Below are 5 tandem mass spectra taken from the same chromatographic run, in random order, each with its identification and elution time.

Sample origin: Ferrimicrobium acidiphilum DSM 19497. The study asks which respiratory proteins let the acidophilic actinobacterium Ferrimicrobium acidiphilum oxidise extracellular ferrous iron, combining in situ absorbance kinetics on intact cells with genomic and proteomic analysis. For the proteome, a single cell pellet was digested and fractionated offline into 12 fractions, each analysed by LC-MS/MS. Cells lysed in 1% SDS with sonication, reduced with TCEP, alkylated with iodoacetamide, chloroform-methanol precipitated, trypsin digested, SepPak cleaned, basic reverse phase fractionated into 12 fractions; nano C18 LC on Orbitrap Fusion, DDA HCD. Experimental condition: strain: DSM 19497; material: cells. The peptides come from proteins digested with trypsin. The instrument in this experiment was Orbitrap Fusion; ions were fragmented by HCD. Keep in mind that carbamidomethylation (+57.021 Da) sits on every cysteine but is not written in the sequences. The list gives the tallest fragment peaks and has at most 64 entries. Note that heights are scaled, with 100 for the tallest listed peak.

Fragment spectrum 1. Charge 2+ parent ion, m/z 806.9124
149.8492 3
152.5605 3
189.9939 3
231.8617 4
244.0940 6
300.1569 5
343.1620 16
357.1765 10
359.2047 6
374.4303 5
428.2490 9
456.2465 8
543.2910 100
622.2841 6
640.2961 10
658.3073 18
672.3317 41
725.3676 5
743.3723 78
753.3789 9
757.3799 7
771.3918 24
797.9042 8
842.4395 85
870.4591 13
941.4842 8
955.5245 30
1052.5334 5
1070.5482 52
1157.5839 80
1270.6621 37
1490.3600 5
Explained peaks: {"y3": 359.20, "y5": 543.29, "y6": 672.33, "y7": 743.37, "y8": 842.44, "y9": 955.52, "y11": 1157.58, "y12": 1270.66, "y15(2+)": 757.38, "b4": 343.16, "b5": 456.25, "b7": 658.31, "b8": 771.39, "b9": 870.46, "b11": 1070.55, "b7-H2O": 640.30, "b8-H2O": 753.38, "b11-H2O": 1052.53, "a5": 428.25, "precursor-H2O(2+)": 797.90, "int GGE": 244.09, "int GEL": 300.16, "int GGEL": 357.18}
Candidate: VGGELSN(deam)IVAEPSPSR [high]
Eluted at 30.6 min

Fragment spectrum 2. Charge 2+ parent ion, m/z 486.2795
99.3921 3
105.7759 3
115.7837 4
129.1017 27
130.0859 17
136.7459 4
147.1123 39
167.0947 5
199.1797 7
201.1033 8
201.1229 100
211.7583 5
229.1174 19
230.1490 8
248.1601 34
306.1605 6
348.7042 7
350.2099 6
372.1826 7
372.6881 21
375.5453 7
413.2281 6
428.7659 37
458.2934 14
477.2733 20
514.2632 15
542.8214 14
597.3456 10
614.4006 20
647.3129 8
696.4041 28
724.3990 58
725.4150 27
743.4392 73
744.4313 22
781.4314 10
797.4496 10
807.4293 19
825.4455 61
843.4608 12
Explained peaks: {"y1": 147.11, "y2": 248.16, "y4": 458.29, "y5": 614.40, "y6": 743.44, "y7(2+)": 428.77, "b2": 229.12, "b4": 514.26, "b5(2+)": 306.16, "b6": 724.40, "b7": 825.45, "b7(2+)": 413.23, "y1-H2O": 129.10, "y1-NH3": 130.09, "y2-H2O": 230.15, "b7-H2O": 807.43, "a2": 201.12, "a6": 696.40, "a7": 797.45, "precursor-H2O(2+)": 477.27}
Candidate: DIERPITK [high]
Eluted at 24.1 min

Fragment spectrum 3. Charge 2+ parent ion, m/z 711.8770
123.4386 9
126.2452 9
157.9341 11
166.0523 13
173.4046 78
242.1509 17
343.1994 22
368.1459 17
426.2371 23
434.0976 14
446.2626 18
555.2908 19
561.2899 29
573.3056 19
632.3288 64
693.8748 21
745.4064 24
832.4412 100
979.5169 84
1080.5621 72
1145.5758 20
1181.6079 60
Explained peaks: {"y4": 446.26, "y5": 561.29, "y6": 632.33, "y7": 745.41, "y8": 832.44, "y9": 979.52, "y10": 1080.56, "y11": 1181.61, "b3": 242.15, "b4": 343.20, "b5-H2O": 426.24, "b6-H2O": 573.31}
Candidate: GALTTFSIAN(deam)DLAK [high]
Eluted at 34.5 min

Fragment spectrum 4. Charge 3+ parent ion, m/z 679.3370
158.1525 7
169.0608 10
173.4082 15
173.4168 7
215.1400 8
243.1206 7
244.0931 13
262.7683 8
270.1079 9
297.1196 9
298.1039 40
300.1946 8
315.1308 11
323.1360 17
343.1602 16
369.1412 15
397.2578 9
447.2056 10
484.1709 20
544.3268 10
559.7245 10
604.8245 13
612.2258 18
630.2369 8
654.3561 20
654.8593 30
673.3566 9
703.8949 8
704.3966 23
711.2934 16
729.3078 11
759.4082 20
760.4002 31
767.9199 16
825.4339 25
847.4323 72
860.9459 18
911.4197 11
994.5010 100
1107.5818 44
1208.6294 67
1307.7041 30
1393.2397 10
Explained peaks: {"y3": 397.26, "y4": 544.33, "y6": 760.40, "y7": 847.43, "y8": 994.50, "y9": 1107.58, "y10": 1208.63, "y10(2+)": 604.82, "y11": 1307.70, "y11(2+)": 654.36, "y12(2+)": 703.89, "y13(2+)": 767.92, "y14(2+)": 825.43, "y15(2+)": 860.95, "b6": 630.24, "b7": 729.31, "y13-NH3(2+)": 759.41, "b2-H2O": 169.06, "b3-H2O": 298.10, "b4-H2O": 369.14, "b5-H2O": 484.17, "b6-H2O": 612.23, "b7-H2O": 711.29, "b9-H2O": 911.42, "int TL": 215.14, "int DQ": 244.09, "int VVT": 300.19, "int ADQ": 315.13, "int DQV": 343.16, "y11(2+) isotope": 654.86}
Candidate: EGEADQVVTLFSSQ(deam)FHIK [high]
Eluted at 42.3 min

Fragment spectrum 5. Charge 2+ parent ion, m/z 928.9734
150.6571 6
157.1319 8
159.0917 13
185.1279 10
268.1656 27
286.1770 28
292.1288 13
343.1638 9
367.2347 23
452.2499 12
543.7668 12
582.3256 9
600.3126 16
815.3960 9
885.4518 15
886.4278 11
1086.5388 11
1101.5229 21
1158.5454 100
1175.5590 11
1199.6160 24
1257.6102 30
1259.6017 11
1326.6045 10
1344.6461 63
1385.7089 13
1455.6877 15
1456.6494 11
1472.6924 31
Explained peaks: {"y4": 452.25, "y7": 815.40, "y8": 886.43, "y10": 1101.52, "y11": 1158.55, "y12": 1257.61, "y13": 1344.65, "y14": 1472.69, "b2": 185.13, "b3": 286.18, "y14-NH3": 1455.69, "b3-H2O": 268.17, "b4-H2O": 367.23, "b6-H2O": 582.33, "a2": 157.13}
Candidate: ALTVQSVGSQATFN(deam)AFSK [fairly high]
Eluted at 34.5 min